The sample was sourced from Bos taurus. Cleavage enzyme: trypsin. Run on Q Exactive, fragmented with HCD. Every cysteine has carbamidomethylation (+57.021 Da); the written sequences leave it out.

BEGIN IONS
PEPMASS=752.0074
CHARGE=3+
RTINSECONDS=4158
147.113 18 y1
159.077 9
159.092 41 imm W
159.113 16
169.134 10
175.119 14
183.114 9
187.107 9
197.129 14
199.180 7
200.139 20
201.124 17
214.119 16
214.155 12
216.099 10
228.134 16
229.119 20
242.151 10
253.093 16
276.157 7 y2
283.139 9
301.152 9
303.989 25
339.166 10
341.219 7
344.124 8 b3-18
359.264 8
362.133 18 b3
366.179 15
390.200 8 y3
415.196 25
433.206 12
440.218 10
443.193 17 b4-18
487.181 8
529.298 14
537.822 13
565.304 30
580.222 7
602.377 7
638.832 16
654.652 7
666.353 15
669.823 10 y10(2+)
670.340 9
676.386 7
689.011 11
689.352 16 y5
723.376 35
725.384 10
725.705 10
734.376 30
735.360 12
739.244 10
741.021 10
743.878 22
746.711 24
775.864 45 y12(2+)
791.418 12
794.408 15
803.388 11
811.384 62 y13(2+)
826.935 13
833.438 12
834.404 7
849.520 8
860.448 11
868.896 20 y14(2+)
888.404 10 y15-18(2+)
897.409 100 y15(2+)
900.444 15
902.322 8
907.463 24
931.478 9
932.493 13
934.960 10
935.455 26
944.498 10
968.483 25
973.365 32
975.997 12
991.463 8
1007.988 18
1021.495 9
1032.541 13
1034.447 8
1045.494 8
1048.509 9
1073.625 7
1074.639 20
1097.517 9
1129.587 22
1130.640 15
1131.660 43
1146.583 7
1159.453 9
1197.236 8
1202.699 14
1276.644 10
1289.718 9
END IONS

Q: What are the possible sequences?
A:
  [Gln->pyro-Glu]-QYSVGDAPDYDRSQWLNEK [0.99]

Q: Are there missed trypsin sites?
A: 1 altogether: after R12.

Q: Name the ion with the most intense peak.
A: m/z 897.409 = y15(2+); the last 15 residues (GDAPDYDRSQWLNEK), charge 2+.

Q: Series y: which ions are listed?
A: y1, y2, y3, y5, y10, y12, y13, y14 and y15.

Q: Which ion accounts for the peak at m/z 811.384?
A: The peak at m/z 811.384 is y13(2+): the last 13 residues (APDYDRSQWLNEK), charge 2+.